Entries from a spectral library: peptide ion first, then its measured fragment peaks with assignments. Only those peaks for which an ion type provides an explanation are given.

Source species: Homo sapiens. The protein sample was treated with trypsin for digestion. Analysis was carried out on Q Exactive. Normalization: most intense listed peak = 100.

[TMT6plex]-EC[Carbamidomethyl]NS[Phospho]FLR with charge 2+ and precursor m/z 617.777
[112.086 12] (immonium R-17)
[120.080 27] (immonium F)
[133.042 7] (immonium C(cam))
[158.092 28] (y1-17)
[175.118 97] (y1)
[230.169 82] (tag ion)
[271.176 9] (y2-17)
[275.080 13] (C[Carbamidomethyl]N internal)
[288.202 12] (y2)
[331.217 20] (a1)
[359.211 33] (b1)
[435.271 12] (y3)
[491.248 15] (a2)
[504.292 14] (y4-98)
[519.242 27] (b2)
[568.788 100] (p-98^2+)
[605.290 11] (a3)
[633.285 44] (b3)
[702.306 45] (b4-98)
[778.364 31] (y6-98)
[849.372 37] (b5-98)
ID confidence: 99%

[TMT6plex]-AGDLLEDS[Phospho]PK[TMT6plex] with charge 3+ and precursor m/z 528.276
[230.170 23] (tag ion)
[237.167 7] (y2^2+)
[271.677 2] (y3-98^2+)
[273.212 3] (a1)
[301.207 5] (b1)
[329.189 6] (y4-98^2+)
[358.229 5] (b2)
[376.275 30] (y1)
[473.255 100] (b3)
[473.327 21] (y2)
[542.349 4] (y3-98)
[558.343 7] (a4)
[586.338 49] (b4)
[657.375 14] (y4-98)
[671.428 5] (a5)
[699.421 12] (b5)
[786.418 3] (y5-98)
[800.469 2] (a6)
[828.464 2] (b6)
ID confidence: 99%

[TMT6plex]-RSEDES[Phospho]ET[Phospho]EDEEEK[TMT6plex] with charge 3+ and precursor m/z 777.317
[230.170 100] (tag ion)
[301.677 20] (b3^2+)
[359.189 67] (b4^2+)
[376.275 46] (y1)
[423.710 17] (b5^2+)
[458.223 31] (b6-98^2+)
[505.319 42] (y2)
[522.741 21] (b7-98^2+)
[616.354 13] (y3-18)
[634.360 51] (y3)
[700.347 26] (b4-17)
[717.373 32] (b4)
[745.388 19] (y4-18)
[763.403 27] (y4)
[878.431 21] (y5)
[915.432 14] (b6-98)
ID confidence: 99%

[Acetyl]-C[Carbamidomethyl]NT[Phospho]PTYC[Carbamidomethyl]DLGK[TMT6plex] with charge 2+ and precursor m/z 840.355
[133.042 8] (immonium C(cam))
[136.075 20] (immonium Y)
[171.112 10] (LG internal)
[175.053 20] (a1)
[181.096 36] (PT-18 internal)
[199.107 17] (PT internal)
[203.048 49] (b1)
[230.170 68] (tag ion)
[276.064 16] (C[Carbamidomethyl]D internal)
[317.091 7] (b2)
[376.274 48] (y1)
[389.146 5] (C[Carbamidomethyl]DL internal)
[400.127 28] (b3-98)
[433.296 100] (y2)
[439.127 5] (YC[Carbamidomethyl]D internal)
[546.380 71] (y3)
[637.229 8] (PTYC[Carbamidomethyl]D internal)
[661.406 55] (y4)
[803.424 8] (y5-18)
[804.416 6] (y5-17)
[821.436 70] (y5)
[984.497 40] (y6)
[1085.544 19] (y7)
[1182.600 15] (y8)
ID confidence: 99%

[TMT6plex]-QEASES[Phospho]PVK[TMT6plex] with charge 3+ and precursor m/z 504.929
[230.170 36] (tag ion)
[286.701 10] (y3^2+)
[321.212 5] (y4-98^2+)
[330.233 10] (a1)
[358.228 35] (b1)
[359.249 2] (y1-17)
[376.275 100] (y1)
[459.275 15] (a2)
[475.343 63] (y2)
[487.270 74] (b2)
[530.313 12] (a3)
[540.296 2] (b3-18)
[558.307 51] (b3)
[572.396 13] (y3)
[617.344 13] (a4)
[627.329 12] (b4-18)
[641.417 3] (y4-98)
[645.339 33] (b4)
[746.387 3] (a5)
[770.459 2] (y5-98)
[774.384 4] (b5)
[843.401 6] (b6-98)
ID confidence: 99%